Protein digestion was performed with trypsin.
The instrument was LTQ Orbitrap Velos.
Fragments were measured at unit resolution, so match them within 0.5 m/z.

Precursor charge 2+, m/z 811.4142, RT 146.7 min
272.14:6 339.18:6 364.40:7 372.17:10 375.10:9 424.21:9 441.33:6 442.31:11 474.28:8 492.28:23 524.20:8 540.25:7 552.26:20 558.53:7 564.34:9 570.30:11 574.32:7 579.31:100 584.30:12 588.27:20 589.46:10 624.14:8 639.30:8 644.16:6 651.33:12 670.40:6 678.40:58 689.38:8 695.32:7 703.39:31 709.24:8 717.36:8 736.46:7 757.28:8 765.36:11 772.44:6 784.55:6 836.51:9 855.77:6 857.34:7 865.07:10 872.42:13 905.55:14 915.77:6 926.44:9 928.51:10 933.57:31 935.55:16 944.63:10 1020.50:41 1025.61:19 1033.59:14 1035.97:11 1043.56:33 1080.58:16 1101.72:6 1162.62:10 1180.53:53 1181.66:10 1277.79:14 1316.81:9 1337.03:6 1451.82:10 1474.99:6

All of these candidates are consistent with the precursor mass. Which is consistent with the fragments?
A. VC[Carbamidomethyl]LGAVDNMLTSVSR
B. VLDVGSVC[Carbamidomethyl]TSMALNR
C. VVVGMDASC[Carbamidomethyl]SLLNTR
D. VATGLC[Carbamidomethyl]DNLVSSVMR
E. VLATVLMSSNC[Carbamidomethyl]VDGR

Answer: D (VATGLC[Carbamidomethyl]DNLVSSVMR).

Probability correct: 99%
Peak labels: 272.14 b3; 424.21 b5-H2O; 442.31 b5; 474.28 y4-H2O; 492.28 y4; 574.32 a6; 579.31 y5; 584.30 b6-H2O; 678.40 y6; 689.38 a7; 717.36 b7; 905.55 y8; 926.44 b9-H2O; 1020.50 y9; 1025.61 b10-H2O; 1043.56 b10; 1162.62 y10-H2O; 1180.53 y10; 1181.66 y10 iso1; 1316.81 b13; 1451.82 y13